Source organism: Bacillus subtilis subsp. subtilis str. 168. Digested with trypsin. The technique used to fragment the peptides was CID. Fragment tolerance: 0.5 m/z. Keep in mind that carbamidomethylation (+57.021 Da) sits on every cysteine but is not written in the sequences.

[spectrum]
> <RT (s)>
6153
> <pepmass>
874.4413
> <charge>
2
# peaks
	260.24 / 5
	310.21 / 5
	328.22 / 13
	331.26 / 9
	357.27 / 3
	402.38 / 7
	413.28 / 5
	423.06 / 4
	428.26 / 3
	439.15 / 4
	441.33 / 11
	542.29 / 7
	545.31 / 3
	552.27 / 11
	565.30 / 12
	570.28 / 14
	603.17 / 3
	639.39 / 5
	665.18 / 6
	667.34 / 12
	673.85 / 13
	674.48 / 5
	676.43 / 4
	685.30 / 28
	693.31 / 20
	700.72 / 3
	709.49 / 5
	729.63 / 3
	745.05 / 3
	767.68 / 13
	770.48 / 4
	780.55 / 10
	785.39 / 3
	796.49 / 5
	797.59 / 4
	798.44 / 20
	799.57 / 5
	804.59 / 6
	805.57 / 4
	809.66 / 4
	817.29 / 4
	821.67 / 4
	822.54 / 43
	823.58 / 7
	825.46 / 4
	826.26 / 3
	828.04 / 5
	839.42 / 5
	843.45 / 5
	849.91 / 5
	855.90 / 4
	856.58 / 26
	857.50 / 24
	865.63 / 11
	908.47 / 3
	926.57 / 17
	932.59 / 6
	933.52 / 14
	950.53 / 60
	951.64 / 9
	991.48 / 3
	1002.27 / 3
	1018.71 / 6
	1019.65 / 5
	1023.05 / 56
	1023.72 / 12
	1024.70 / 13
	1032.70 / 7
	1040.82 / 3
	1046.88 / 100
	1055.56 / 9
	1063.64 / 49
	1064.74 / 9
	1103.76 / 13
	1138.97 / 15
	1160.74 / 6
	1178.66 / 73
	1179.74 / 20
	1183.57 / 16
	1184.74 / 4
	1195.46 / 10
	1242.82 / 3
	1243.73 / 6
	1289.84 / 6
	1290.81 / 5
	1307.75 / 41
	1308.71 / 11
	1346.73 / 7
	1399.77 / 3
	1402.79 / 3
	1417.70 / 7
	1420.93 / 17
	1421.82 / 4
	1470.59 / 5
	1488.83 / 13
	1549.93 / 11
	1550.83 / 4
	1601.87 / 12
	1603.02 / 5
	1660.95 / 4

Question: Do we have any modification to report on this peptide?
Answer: No.

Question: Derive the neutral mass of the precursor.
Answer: 1746.868 Da [(m/z − 1.00728) × 2].

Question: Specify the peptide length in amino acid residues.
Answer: Residues: 15.

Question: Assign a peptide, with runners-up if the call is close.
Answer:
#1 PTELEDLQEQYAALK, very strong, 99%

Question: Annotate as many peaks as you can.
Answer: 260.24 y2 | 310.21 b3-18 | 328.22 b3 | 331.26 y3 | 402.38 y4 | 413.28 a4 | 441.33 b4 | 542.29 a5 | 552.27 b5-18 | 565.30 y5 | 570.28 b5 | 667.34 b6-18 | 676.43 y6-17 | 685.30 b6 | 693.31 y6 | 770.48 a7 | 798.44 b7 | 799.57 b7 isotope | 822.54 y7 | 823.58 y7 isotope | 865.63 precursor-18(2+) | 908.47 b8-18 | 926.57 b8 | 932.59 y8-18 | 933.52 y8-17 | 950.53 y8 | 951.64 y8 isotope | 1055.56 b9 | 1063.64 y9 | 1064.74 y9 isotope | 1160.74 y10-18 | 1178.66 y10 | 1179.74 y10 isotope | 1183.57 b10 | 1184.74 b10 isotope | 1307.75 y11 | 1308.71 y11 isotope | 1346.73 b11 | 1399.77 b12-18 | 1402.79 y12-18 | 1417.70 b12 | 1420.93 y12 | 1421.82 y12 isotope | 1488.83 b13 | 1549.93 y13 | 1550.83 y13 isotope | 1601.87 b14 | 1603.02 b14 isotope

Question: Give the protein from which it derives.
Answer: Alkyl hydroperoxide reductase C (ahpC, P80239), residues 48 to 62.

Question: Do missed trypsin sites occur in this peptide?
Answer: None.